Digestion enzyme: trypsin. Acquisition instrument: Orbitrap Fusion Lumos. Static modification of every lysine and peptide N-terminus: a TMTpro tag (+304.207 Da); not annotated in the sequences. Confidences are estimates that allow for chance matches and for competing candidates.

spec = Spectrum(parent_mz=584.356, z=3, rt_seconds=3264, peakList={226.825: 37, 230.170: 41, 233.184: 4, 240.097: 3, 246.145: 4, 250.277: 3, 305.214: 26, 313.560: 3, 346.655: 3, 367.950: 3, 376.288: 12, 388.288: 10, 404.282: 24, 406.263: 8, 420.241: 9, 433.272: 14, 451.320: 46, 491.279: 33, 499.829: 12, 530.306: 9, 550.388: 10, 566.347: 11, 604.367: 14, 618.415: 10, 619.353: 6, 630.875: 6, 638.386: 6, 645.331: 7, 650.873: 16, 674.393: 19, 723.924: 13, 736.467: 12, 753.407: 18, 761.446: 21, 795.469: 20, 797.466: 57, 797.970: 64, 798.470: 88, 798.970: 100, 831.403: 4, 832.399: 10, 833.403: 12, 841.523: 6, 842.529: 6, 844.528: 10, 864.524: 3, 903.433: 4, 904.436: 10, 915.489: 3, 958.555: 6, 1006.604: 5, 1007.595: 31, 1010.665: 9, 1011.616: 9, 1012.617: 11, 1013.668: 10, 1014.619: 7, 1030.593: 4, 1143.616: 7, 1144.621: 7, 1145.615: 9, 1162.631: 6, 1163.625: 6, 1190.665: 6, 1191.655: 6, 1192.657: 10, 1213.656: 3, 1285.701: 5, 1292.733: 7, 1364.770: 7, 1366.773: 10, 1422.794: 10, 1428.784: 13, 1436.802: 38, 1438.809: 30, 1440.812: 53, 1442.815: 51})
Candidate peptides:
#1 VSFDKDK [fairly high]
Modifications: only the fixed ones
Molecular formula: C61[13C]21H134N12[15N]6O22
Calculated monoisotopic mass: 1750.0447 Da
Backbone bonds with an ion: 6 of 6
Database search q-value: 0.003
Residues whose order the peaks leave open: none
Fragment assignments: 305.214 [cleaved tag] | 376.288 [a1] | 404.282 [b1] | 451.320 [y1] | 499.829 [y3++] | 566.347 [y2] | 630.875 [y5++] | 638.386 [b3] | 650.873 [b6++] | 674.393 [y6++] | 753.407 [b4]